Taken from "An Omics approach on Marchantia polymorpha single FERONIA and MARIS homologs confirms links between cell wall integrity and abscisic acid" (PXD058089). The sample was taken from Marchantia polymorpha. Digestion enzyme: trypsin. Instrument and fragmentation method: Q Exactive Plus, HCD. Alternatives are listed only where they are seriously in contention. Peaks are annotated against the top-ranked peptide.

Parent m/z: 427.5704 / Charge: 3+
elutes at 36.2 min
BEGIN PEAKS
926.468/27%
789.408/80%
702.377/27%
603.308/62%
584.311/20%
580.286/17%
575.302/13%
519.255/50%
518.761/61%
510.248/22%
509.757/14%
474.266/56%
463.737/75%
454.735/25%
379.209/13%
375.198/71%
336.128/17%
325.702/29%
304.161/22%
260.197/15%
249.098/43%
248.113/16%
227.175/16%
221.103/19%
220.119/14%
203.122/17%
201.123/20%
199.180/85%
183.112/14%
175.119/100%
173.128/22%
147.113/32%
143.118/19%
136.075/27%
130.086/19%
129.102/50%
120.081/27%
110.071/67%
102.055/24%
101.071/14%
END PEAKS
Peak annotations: y1 175.119; y2 304.161; y3 375.198; y4 474.266; y5 603.308; y6 702.377; y7 789.408; y8 926.468; y8++ 463.737; y10++ 584.311; b2 227.175; y8-H2O++ 454.735; y9-H2O++ 518.761; y9-NH3++ 519.255; y10-H2O++ 575.302; a2 199.180; internal LQH 379.209; Q immonium 101.071; E immonium 102.055; H immonium 110.071
Best candidate: LLQHSVEVAER, 0.99
Modifications: none | Calculated mass: 1279.6884 Da | Precursor mass error: +0.7 ppm | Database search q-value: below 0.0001 | Measured neutral mass: 1279.689 Da | Stretches of unproven order: none